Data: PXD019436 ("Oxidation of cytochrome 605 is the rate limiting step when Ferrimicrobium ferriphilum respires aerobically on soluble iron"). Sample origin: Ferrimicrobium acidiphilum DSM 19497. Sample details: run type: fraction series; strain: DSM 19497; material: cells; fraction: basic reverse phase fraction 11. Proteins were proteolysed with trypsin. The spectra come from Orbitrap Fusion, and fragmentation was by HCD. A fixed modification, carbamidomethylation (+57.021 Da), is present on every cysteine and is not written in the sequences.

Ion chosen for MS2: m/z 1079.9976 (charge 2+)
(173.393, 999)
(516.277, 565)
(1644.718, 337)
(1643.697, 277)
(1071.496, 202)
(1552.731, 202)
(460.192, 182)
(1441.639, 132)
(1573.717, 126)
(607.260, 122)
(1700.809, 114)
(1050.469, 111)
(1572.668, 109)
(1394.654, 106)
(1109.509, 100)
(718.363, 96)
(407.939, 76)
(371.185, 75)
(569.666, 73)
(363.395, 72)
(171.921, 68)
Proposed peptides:
1) AN(-nh3)GPHFSAGLDLYDMAPGSQK: 0.35
Neutral mass: 2157.981 Da
Peak identities:
(173.393, 999) "?"
(516.277, 565) "y5"
(1644.718, 337) "?"
(1643.697, 277) "b16"
(1071.496, 202) "parent-NH3 2+"
(1552.731, 202) "y15"
(460.192, 182) "b5"
(1441.639, 132) "b14"
(1573.717, 126) "?"
(607.260, 122) "b6"
(1700.809, 114) "?"
(1050.469, 111) "b11"
(1572.668, 109) "b15"
(1394.654, 106) "y13"
(1109.509, 100) "y10"
(718.363, 96) "y7"
(407.939, 76) "?"
(371.185, 75) "?"
(569.666, 73) "?"
(363.395, 72) "?"
(171.921, 68) "?"